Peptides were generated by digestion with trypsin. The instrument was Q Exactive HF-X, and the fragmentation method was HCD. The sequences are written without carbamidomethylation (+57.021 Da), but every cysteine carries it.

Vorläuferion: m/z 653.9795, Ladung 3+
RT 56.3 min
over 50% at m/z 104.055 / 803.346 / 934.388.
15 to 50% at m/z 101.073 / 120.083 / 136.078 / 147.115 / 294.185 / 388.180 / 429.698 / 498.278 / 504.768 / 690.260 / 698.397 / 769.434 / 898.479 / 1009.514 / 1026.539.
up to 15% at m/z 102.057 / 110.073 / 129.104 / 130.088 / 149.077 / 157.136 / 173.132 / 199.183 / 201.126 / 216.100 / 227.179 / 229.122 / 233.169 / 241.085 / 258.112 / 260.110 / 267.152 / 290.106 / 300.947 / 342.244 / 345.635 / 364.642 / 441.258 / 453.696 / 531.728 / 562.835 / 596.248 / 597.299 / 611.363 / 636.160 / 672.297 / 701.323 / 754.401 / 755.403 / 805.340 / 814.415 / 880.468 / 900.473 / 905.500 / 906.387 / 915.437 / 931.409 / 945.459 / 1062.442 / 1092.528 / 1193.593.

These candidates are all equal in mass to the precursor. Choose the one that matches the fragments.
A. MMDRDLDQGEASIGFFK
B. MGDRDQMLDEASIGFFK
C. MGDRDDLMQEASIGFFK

C

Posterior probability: 0.99
Interpreted peaks:
* 147.12 = y1+
* 294.19 = y2+
* 441.26 = y3+
* 498.28 = y4+
* 611.36 = y5+
* 698.40 = y6+
* 769.43 = y7+
* 898.48 = y8+
* 1026.54 = y9+
* 690.26 = b6+
* 345.64 = b6++
* 803.35 = b7+
* 934.39 = b8+
* 1062.44 = b9+
* 531.73 = b9++
* 596.25 = b10++
* 129.10 = y1-H2O+
* 130.09 = y1-NH3+
* 880.47 = y8-H2O+
* 1009.51 = y9-NH3+
* 504.77 = y9-H2O++
* 173.13 = int(SI-CO)
* 201.13 = int(SI)
* 229.12 = int(DL)
* 258.11 = int(QE)
* 260.11 = int(MQ)
* 101.07 = imm(Q)
* 102.06 = imm(E)
* 104.06 = imm(M)
* 120.08 = imm(F)